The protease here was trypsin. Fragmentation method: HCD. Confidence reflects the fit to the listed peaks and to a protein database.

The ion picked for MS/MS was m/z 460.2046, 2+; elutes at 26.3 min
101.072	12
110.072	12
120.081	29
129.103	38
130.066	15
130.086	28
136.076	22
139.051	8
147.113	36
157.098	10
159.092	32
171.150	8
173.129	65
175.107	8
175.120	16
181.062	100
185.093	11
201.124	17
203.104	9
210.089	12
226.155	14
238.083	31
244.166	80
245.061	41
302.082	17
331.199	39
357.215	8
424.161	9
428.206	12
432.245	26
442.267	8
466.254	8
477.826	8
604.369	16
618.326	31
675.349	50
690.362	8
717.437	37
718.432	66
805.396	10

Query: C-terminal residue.
K, lysine.

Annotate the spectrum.
m/z 147.11: y1 +K
m/z 244.17: y2 +P
m/z 331.20: y3 +S
m/z 432.25: y4 +T
m/z 618.33: y5 +W
m/z 675.35: y6 +G
m/z 245.06: b2 +M[Oxidation]N[Ammonia-loss]
m/z 302.08: b3 +G
m/z 129.10: y1-H2O
m/z 130.09: y1-NH3
m/z 226.16: y2-H2O
m/z 181.06: b2-CH4SO
m/z 238.08: b3-CH4SO
m/z 424.16: b4-CH4SO
m/z 428.21: precursor-CH4SO++
m/z 159.09: immonium W

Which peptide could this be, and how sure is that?
M[Oxidation]N[Ammonia-loss]GWTSPK
Match confidence: 90%
Also possible: none found

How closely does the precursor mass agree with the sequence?
The error is +4.4 ppm relative to the theoretical m/z of 460.2026.